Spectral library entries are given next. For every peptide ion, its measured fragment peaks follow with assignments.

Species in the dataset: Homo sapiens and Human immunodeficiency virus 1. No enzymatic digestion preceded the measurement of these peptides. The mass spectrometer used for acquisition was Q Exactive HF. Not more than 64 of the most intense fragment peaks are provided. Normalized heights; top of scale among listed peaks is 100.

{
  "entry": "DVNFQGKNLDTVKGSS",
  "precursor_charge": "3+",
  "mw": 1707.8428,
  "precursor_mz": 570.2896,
  "mz_array": [120.081, 129.102, 136.076, 157.097, 165.055, 182.081, 185.092, 187.108, 215.103, 233.165, 234.124, 261.160, 262.119, 269.113, 283.129, 329.146, 347.208, 348.155, 366.166, 378.198, 417.261, 467.214, 471.246, 477.266, 511.230, 546.303, 578.314, 646.367, 674.361, 693.341, 710.361, 731.384, 731.419, 739.368, 739.453, 747.414, 757.398, 775.408, 793.351, 806.426, 828.437, 854.451, 857.429, 872.462, 880.415, 903.366, 903.431, 920.467, 924.457, 931.498, 940.419, 941.482, 958.474, 959.493, 1011.457, 1104.547, 1105.585, 1122.559, 1139.553, 1215.616, 1233.642, 1380.710, 1390.696, 1494.752],
  "intensity_array": [18, 27, 18, 7, 10, 23, 20, 27, 6, 9, 4, 3, 2, 11, 12, 6, 2, 7, 58, 10, 4, 6, 3, 3, 2, 3, 6, 3, 19, 9, 10, 18, 3, 3, 2, 31, 24, 100, 4, 2, 2, 7, 6, 5, 13, 4, 4, 3, 2, 4, 4, 10, 5, 32, 3, 4, 4, 10, 7, 3, 3, 5, 2, 8],
  "label": ["F immonium", "", "", "", "", "", "", "a2", "b2", "", "", "", "", "", "", "b3", "", "", "", "y4", "", "", "", "y5", "", "", "y6", "", "", "y7", "", "", "", "y14-NH3++", "", "", "", "", "", "y8", "", "", "", "", "", "", "b8", "y9", "", "", "", "", "", "", "", "", "y11", "", "", "", "y12", "y13", "", "y14"]
}
Confidence: secure

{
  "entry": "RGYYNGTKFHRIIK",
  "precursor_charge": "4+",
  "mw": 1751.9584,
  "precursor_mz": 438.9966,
  "mz_array": [129.102, 130.086, 136.076, 143.082, 143.118, 147.113, 157.109, 159.076, 177.087, 182.081, 214.130, 231.062, 260.197, 341.230, 349.199, 377.193, 434.494, 493.205, 498.304, 512.262, 529.383, 538.346, 540.257, 557.283, 630.358, 648.431, 649.412, 654.300, 666.441, 667.404, 685.411, 703.426, 707.337, 711.321, 749.337, 777.332, 795.341, 795.499, 812.369, 813.510, 819.448, 925.573, 941.605, 953.568, 1042.653, 1081.663, 1099.674, 1178.658, 1178.679, 1196.690, 1209.613, 1213.717, 1265.637, 1312.679, 1359.754, 1376.780, 1380.693, 1465.782, 1578.866, 1606.856, 1624.873, 1717.924, 1735.942, 1752.964],
  "intensity_array": [40, 11, 100, 3, 3, 10, 2, 3, 3, 3, 10, 3, 4, 2, 39, 92, 5, 3, 2, 25, 6, 4, 46, 12, 5, 3, 2, 6, 19, 4, 6, 8, 21, 5, 2, 2, 3, 4, 4, 36, 3, 5, 16, 9, 10, 13, 46, 4, 8, 22, 14, 21, 6, 10, 3, 4, 13, 6, 12, 12, 11, 14, 52, 63],
  "label": ["y1-H2O", "y1-NH3", "Y immonium", "", "", "y1", "", "internal-GT", "", "", "b2", "", "y2", "", "a3", "b3", "precursor-H2O++++", "", "", "a4", "y4", "", "b4", "", "", "", "y5-NH3", "b5", "y5", "", "", "", "", "b6", "", "", "b7-NH3", "", "b7", "y6", "", "", "y7", "", "y8", "y9-H2O", "y9", "", "", "y10-NH3", "", "y10", "", "", "y11-NH3", "y11", "b11", "", "y13-H2O", "b13", "", "", "", "precursor"]
}
Confidence: secure

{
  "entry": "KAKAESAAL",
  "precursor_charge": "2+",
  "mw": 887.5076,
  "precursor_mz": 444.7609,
  "mz_array": [70.065, 72.081, 73.047, 84.081, 86.097, 102.055, 110.071, 115.087, 122.081, 129.102, 131.082, 132.102, 143.081, 149.045, 155.118, 157.133, 159.076, 167.056, 181.107, 185.128, 200.139, 201.087, 203.139, 207.133, 213.654, 228.929, 230.114, 246.939, 253.007, 270.981, 315.973, 328.234, 341.018, 348.995, 356.211, 359.028, 370.699, 399.272, 429.088, 470.309, 487.251, 510.303, 528.314, 540.277, 558.288, 597.335, 599.351, 615.346, 623.350, 629.324, 641.361, 658.387, 668.372, 686.383, 694.388, 712.398, 721.396, 729.423, 739.409, 757.419, 760.420, 871.487, 887.439, 888.514],
  "intensity_array": [11, 7, 5, 53, 100, 6, 7, 8, 3, 38, 13, 97, 10, 4, 3, 9, 16, 6, 9, 4, 6, 3, 69, 4, 3, 5, 5, 4, 29, 14, 10, 5, 12, 5, 7, 45, 4, 5, 4, 4, 4, 3, 12, 3, 8, 3, 16, 5, 3, 5, 5, 10, 25, 45, 9, 15, 5, 40, 12, 43, 5, 12, 6, 43],
  "label": ["", "", "", "K-NH3 immonium", "L/I immonium", "E immonium", "", "internal-AA-CO", "", "", "internal-SA-CO", "y1", "internal-AA", "", "", "", "internal-SA", "", "", "y2-H2O", "b2", "internal-AE", "y2", "", "", "", "internal-SAA", "", "", "", "", "b3", "", "", "", "", "b8-NH3++", "b4", "", "", "", "b5-H2O", "b5", "", "", "b6-H2O", "", "b6", "", "", "", "a7", "b7-H2O", "b7", "", "", "", "a8", "b8-H2O", "b8", "y8", "", "", "precursor"]
}
Confidence: secure